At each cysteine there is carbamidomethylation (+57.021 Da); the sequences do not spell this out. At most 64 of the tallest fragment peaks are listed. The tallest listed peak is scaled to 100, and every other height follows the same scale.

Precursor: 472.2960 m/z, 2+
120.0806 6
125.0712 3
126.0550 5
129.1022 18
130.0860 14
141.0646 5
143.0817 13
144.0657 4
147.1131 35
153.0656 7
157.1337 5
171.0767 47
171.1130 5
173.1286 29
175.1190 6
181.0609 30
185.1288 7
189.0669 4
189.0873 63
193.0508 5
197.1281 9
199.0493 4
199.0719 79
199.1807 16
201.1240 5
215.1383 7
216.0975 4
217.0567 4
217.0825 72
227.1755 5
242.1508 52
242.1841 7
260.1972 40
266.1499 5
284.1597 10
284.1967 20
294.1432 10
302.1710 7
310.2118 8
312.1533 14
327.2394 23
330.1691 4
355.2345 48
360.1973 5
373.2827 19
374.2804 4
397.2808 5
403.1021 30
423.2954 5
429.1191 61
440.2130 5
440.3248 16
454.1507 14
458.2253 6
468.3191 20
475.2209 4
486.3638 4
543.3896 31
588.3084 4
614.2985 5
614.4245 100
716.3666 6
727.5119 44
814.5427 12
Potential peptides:
1. [+42.0106]-SSIAGLLLK: probable
PTMs: acetylation on the N-terminus
Chemical formula: C43H78N10O13
Precursor error: +2.6 ppm
Matched intensity: 66%
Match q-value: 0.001
Protein match: Plectin (PLEC, Q15149)
Position in protein: 2833-2841
Organism: Homo sapiens
Precursor neutral mass: 942.577 Da
Order taken from the database: none
Interpreted peaks:
ion	m/z
y1-H2O	129.10
y1-NH3	130.09
y1	147.11
int IA-CO	157.13
int GL	171.11
int SI-CO	173.13
int IA	185.13
a2	189.09
b2-H2O	199.07
int LL-CO	199.18
int SI	201.12
b2	217.08
int LL	227.18
int IAG	242.15
y2	260.20
int GLL	284.20
a3	302.17
b3-H2O	312.15
b3	330.17
int IAGL	355.23
y3	373.28
int GLLL	397.28
b5-H2O	440.21
b5	458.23
y4	486.36
y5	543.39
y6	614.42
y7	727.51
y8	814.54

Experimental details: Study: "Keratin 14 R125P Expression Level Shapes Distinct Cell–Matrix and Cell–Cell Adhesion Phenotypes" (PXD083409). Biological source: Homo sapiens. Sample details: material: integrin adhesion complexes from keratinocytes; time: 72 h culture; extract: DTBP-crosslinked integrin adhesion complex isolation, in-gel trypsin digestion. enzyme=trypsin. Acquisition was done on Q Exactive HF.